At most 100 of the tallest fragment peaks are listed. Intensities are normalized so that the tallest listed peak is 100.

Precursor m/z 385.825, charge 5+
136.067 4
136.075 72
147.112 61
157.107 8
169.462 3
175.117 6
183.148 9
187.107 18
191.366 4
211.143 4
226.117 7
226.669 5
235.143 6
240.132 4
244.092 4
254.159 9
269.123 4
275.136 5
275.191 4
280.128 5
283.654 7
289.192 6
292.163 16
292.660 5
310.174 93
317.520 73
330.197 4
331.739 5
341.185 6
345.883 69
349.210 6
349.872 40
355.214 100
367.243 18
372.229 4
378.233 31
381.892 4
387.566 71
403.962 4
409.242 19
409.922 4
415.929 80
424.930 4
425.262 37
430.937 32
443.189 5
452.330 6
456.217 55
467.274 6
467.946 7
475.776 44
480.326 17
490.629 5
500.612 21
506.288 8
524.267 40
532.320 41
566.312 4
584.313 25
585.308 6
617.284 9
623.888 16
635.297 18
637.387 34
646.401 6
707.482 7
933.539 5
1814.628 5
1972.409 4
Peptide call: RPSDKPLRLPLQDVYK 99%
PTMs: none; Theoretical neutral mass: 1924.0894 Da; Cleavages seen: 12 of 15; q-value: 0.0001
Interpreted peaks: 147.112 = y1 | 310.174 = y2 | 409.242 = y3 | 524.267 = y4 | 490.629 = y12(3+) | 254.159 = b2 | 456.217 = b4 | 584.313 = b5 | 292.660 = b5(2+) | 341.185 = b6(2+) | 475.776 = b8(2+) | 317.520 = b8(3+) | 532.320 = b9(2+) | 355.214 = b9(3+) | 387.566 = b10(3+) | 637.387 = b11(2+) | 425.262 = b11(3+) | 467.946 = b12(3+) | 506.288 = b13(3+) | 292.163 = y2-18 | 635.297 = y5-17 | 283.654 = b5-18(2+) | 183.148 = int. PL-28 | 211.143 = int. PL | 244.092 = int. QD | 367.243 = int. PLR | 480.326 = int. PLRL | 136.075 = imm Y

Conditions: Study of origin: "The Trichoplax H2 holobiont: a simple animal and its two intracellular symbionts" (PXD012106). Species of origin: Trichoplax sp. H2. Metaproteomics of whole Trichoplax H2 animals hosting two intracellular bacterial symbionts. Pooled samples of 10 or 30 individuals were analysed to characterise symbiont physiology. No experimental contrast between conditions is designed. Sample conditions: material: whole animals. The digest was prepared with trypsin. Instrument: Q Exactive; fragmentation: HCD.